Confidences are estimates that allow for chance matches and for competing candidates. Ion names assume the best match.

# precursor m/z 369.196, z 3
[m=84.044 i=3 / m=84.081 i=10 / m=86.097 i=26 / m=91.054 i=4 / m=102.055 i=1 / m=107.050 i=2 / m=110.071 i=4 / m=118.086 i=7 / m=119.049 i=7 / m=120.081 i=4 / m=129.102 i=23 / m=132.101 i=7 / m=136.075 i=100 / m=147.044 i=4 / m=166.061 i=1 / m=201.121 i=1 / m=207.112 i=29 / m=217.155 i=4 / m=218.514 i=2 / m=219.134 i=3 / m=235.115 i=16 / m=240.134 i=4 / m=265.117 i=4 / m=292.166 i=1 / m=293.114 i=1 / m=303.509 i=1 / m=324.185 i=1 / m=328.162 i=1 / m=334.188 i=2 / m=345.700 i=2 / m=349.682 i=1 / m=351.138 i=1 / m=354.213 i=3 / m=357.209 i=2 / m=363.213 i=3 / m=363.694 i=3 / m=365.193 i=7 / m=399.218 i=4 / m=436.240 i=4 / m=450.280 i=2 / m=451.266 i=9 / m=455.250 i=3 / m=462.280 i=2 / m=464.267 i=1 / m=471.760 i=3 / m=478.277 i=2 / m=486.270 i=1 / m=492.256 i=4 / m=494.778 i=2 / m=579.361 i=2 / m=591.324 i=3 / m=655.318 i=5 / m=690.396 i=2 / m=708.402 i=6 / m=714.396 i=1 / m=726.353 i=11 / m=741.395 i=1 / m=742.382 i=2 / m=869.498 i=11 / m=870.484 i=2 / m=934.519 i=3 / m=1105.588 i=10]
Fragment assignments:
  118.086 y1
  217.155 y2
  354.213 y3
  451.266 y4
  579.361 y5
  708.402 y6
  436.240 y7²⁺
  471.760 y8²⁺
  655.318 b5
  328.162 b5²⁺
  690.396 y6-H2O
  345.700 y6-H2O²⁺
  207.112 a2
  265.117 YE-CO internal
  293.114 YE internal
  334.188 PHV internal
  363.213 KPH internal
  462.280 KPHV internal
  492.256 EKPH internal
  84.044 immonium E-H2O
  84.081 immonium K-NH3
  102.055 immonium E
  110.071 immonium H
  136.075 immonium Y
Rank 1: YAYEKPHVV (confidence 99%)
Modifications: none
Chemical formula: C53H76N12O14
Matched intensity: 54%
Bond coverage: 8 of 8
Protein match: Probable E3 ubiquitin-protein ligase HERC1 (HERC1, Q15751)
Location: 3865-3873
Taxon: Homo sapiens
Order not fixed by the main ion series: none

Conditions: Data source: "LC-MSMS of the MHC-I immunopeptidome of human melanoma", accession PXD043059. Sample origin: Homo sapiens. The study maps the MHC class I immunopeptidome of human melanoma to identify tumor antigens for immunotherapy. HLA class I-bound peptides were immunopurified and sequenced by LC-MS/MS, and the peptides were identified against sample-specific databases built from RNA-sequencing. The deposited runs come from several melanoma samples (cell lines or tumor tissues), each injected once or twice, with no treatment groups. Sample conditions: extract: MHC class I immunoprecipitated peptides. No enzymatic digestion preceded the measurement of these peptides. MS instrument: orbitrap.